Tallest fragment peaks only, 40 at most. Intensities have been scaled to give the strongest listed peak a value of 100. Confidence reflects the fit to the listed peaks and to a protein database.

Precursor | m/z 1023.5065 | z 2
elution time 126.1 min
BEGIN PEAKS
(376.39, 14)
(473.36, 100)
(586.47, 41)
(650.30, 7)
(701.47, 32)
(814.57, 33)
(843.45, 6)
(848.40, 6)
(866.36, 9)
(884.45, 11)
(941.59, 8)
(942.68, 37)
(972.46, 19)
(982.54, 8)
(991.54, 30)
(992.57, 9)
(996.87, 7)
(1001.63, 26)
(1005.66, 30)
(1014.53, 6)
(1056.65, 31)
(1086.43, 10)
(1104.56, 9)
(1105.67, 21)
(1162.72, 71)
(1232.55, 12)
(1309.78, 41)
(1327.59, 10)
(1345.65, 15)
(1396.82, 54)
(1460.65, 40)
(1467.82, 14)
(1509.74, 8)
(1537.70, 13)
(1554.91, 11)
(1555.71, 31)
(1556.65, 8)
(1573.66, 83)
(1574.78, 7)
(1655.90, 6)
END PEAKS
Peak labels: [(376.39, "y1 +K(+229.16)"), (473.36, "y2 +P"), (586.47, "y3 +L"), (701.47, "y4 +D"), (814.57, "y5 +L"), (942.68, "y6 +Q"), (1105.67, "y7 +Y"), (1162.72, "y8 +G"), (1309.78, "y9 +F"), (1396.82, "y10 +S"), (1467.82, "y11 +A"), (1554.91, "y12 +S"), (1655.90, "y13 +T"), (650.30, "b6"), (884.45, "b8 +SF"), (1104.56, "b10 +GY"), (1232.55, "b11 +Q"), (1345.65, "b12 +L"), (1460.65, "b13 +D"), (1573.66, "b14 +L"), (866.36, "b8-18"), (1086.43, "b10-18"), (1327.59, "b12-18"), (1555.71, "b14-18"), (1014.53, "parent-18(2+)"), (1556.65, "b14-18 iso1"), (1574.78, "b14 iso1")]
Peptide call: M(+15.99)QDTSASFGYQLDLPK(+229.16)
Match confidence: very strong
Intensity explained: 78%
Precursor neutral mass: 2044.998 Da
Residues the ladder does not order: M1-D3

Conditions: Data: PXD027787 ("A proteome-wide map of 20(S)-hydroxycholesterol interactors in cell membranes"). The specimen is from Mus musculus. Experimental condition: strain: NIH3T3; material: cell lysate; extract: biotinylated 20(S)-hydroxycholesterol probe pulldown; method: TMT6plex labelling, real-time search. Proteolytic enzyme: trypsin. Ion dissociation was performed by CID. Expect fragment mass errors of up to 0.5 m/z.